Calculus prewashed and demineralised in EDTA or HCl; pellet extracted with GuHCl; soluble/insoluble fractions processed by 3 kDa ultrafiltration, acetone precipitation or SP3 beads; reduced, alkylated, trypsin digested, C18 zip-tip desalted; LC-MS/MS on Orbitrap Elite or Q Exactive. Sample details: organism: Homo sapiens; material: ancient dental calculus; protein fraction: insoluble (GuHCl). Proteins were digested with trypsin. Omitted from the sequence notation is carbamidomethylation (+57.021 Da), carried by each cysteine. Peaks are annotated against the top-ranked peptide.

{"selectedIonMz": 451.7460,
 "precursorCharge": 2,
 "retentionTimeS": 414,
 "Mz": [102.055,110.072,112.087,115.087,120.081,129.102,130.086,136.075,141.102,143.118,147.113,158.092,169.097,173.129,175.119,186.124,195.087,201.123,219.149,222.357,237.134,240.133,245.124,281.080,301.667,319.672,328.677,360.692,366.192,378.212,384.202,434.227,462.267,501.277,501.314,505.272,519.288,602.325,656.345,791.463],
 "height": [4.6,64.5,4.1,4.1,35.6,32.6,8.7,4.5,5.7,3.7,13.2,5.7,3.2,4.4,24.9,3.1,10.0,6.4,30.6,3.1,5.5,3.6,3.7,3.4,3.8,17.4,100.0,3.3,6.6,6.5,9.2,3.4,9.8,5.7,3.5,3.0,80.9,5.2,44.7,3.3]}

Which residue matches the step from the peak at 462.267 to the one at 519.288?
A difference of 57.021 is observed; it matches glycine (G), residue mass 57.021.

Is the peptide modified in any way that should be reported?
The answer is no.

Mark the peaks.
Imm-H	110.07
Imm-R-NH3	112.09
Imm-F	120.08
y1-NH3	158.09
int TV-CO	173.13
y1	175.12
int HG	195.09
int TV	201.12
a2	219.15
int VH	237.13
y2-NH3	245.12
y6-H2O++	319.67
y6++	328.68
b3-H2O	366.19
y7++	378.21
b3	384.20
y4	462.27
y5-H2O	501.28
y5	519.29
y6	656.35

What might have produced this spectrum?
{"FVHGTVSR": 0.99}